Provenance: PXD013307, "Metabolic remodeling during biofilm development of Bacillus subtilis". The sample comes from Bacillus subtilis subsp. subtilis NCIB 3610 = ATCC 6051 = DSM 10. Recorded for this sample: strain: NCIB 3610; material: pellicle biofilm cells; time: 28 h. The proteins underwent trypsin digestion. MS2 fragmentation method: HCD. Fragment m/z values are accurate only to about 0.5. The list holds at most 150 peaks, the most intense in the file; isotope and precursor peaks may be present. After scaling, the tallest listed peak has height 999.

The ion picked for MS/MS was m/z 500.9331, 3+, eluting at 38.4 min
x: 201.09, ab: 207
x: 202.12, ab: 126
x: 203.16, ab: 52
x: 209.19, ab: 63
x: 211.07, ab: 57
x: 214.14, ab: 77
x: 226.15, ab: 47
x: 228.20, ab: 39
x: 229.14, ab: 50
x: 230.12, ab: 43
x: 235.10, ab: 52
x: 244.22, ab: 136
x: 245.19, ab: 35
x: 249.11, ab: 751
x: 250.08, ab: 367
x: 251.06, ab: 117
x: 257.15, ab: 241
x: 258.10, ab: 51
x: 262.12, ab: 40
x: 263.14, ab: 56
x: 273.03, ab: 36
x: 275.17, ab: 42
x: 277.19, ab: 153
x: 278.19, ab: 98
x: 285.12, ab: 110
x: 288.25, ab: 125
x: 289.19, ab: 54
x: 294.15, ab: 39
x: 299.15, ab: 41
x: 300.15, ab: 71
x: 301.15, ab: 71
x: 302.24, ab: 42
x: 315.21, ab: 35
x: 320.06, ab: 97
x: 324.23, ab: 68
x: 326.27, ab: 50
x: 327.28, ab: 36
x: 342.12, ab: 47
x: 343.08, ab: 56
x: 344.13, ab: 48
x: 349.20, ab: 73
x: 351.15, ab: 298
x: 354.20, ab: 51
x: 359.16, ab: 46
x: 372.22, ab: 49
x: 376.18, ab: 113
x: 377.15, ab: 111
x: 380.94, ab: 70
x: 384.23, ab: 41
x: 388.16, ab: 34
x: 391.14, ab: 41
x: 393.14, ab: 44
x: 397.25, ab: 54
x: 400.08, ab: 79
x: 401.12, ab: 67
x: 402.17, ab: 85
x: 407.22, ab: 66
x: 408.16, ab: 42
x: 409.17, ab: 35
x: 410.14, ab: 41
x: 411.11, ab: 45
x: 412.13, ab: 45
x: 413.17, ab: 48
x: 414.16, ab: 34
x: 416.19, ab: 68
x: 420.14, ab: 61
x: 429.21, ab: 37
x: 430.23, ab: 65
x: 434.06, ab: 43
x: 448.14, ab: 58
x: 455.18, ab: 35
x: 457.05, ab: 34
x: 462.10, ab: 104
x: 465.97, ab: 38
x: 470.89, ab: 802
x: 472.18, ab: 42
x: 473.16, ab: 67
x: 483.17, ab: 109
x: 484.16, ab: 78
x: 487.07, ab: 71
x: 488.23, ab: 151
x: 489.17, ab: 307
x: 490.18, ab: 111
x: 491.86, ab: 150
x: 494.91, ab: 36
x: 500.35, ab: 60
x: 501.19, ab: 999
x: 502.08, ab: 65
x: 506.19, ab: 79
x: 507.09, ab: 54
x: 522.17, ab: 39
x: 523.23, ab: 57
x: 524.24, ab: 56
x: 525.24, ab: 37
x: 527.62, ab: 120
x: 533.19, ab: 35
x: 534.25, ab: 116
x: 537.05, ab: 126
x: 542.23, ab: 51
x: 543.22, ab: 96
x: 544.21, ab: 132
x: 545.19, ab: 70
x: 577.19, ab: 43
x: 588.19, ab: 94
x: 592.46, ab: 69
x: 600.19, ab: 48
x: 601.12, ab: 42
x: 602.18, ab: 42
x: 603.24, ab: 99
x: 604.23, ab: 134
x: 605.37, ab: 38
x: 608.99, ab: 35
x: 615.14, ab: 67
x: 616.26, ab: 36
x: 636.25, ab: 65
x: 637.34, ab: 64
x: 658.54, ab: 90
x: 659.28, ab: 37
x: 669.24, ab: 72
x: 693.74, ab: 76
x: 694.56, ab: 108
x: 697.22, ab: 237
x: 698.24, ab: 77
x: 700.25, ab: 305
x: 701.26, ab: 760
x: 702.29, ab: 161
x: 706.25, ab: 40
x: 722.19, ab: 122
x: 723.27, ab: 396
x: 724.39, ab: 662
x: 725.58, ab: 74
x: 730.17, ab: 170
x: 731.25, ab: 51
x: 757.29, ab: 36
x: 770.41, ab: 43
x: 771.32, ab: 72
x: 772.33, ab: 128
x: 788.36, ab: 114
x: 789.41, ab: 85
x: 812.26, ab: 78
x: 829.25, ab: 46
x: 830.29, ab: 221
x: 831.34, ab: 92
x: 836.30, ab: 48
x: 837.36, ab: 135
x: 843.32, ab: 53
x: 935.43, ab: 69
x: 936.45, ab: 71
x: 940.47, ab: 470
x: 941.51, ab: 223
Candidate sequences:
#1 AGGVYIPIDAHYPK [99%]
Elemental formula: C71H105N17O19; Calculated mass: 1499.7773 Da; From protein: Plipastatin synthase subunit A (ppsA, P39845); Protein positions: 1570-1583; Precursor neutral mass: 1499.777 Da
Ions assigned:
* 244.22 = y_2
* 285.12 = b_4
* 407.22 = y_3
* 448.14 = b_5
* 470.89 = y_8 2+
* 543.22 = b_6-H2O
* 544.21 = y_4
* 615.14 = y_5
* 616.26 = y_5 isotope
* 730.17 = y_6
* 731.25 = y_6 isotope
* 771.32 = b_8
* 843.32 = y_7
* 940.47 = y_8
* 941.51 = y_8 isotope